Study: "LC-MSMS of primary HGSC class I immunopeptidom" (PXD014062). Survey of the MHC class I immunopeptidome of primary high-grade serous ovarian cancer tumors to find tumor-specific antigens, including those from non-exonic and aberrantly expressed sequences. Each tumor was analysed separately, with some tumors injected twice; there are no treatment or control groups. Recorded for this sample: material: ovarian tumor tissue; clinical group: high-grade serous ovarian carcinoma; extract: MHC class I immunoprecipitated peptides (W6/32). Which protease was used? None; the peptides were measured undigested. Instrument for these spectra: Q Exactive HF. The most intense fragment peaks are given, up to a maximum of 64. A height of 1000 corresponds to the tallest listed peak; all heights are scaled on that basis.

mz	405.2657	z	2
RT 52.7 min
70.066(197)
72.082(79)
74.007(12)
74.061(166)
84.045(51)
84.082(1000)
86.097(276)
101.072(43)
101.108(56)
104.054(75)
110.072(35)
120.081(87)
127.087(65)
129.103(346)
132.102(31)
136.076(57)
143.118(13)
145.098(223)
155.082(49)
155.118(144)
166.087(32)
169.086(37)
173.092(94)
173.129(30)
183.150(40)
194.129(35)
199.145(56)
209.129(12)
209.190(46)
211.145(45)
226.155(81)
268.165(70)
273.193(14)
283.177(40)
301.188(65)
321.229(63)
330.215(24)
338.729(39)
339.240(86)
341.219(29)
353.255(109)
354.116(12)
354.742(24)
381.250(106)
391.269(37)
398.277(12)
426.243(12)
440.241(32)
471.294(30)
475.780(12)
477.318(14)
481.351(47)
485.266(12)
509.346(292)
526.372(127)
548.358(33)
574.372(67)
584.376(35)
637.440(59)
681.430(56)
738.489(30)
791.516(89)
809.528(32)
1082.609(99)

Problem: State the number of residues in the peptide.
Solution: Residue count: 8.

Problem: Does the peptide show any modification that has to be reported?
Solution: No, none to report.

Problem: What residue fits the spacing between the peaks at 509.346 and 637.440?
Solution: The separation is 128.094, consistent with lysine (K) at residue mass 128.095.

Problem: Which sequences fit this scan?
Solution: KPLGLKGP
Certainty: firm

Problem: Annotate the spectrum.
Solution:
173.092: y2
301.188: y3
471.294: y5
584.376: y6
681.430: y7
341.219: y7++
226.155: b2
339.240: b3
509.346: b5
637.440: b6
155.082: y2-H2O
283.177: y3-H2O
209.129: b2-NH3
321.229: b3-H2O
338.729: b7-H2O++
101.108: a1
481.351: a5
809.528: precursor
268.165: PLG internal
381.250: PLGL internal
70.066: immonium P
84.082: immonium K-NH3
86.097: immonium L/I